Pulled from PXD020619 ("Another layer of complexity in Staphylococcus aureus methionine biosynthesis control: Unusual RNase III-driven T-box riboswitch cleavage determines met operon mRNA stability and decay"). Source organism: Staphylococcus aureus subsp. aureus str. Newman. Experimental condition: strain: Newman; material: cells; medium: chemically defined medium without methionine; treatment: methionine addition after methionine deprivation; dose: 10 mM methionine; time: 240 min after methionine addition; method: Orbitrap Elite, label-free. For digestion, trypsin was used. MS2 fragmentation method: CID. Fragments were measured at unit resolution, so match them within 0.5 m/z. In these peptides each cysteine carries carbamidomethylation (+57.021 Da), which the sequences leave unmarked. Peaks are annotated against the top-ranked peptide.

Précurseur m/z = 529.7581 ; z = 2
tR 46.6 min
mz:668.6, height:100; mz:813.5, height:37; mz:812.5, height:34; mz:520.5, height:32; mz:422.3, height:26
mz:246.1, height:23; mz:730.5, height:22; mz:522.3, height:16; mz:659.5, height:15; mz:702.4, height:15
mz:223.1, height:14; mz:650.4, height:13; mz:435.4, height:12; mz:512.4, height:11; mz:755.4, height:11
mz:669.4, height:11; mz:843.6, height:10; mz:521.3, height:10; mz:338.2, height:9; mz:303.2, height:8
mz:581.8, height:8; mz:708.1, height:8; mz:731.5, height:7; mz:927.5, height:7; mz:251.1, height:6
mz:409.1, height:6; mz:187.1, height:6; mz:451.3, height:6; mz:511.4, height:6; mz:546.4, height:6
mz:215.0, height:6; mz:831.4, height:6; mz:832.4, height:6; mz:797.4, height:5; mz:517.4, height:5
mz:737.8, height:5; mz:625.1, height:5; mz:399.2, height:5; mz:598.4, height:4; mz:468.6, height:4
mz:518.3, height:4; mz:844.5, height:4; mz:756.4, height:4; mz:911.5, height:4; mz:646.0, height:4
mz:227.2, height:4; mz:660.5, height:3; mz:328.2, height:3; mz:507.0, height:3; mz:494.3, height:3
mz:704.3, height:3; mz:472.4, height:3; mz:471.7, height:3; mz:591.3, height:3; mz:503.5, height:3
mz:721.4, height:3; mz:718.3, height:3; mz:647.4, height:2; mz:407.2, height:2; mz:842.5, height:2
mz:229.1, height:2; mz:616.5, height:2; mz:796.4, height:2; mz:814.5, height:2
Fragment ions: b2-NH3+ (229.1); b2+ (246.1); y2+ (338.2); y6++ (407.2); b3+ (409.1); y3+ (451.3); precursor-H2O++ (520.5); y4+ (522.3); b5-NH3+ (591.3); y5+ (650.4); b6-NH3+ (704.3); b6+ (721.4); y6-NH3+ (796.4); y6+ (813.5); y6+ isotope (814.5); y7+ (927.5)
Candidate: MNYQALYR (99%)
Elemental formula: C47H71N13O13S; Calculated mass: 1057.5015 Da; Precursor mass error: +0.1 ppm; Bond coverage: 6 of 7; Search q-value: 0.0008; From protein: DNA-directed DNA polymerase (dnaX, A0A0H3K6D2); Protein's organism: Staphylococcus aureus; Residues the ladder does not order: Y7-R8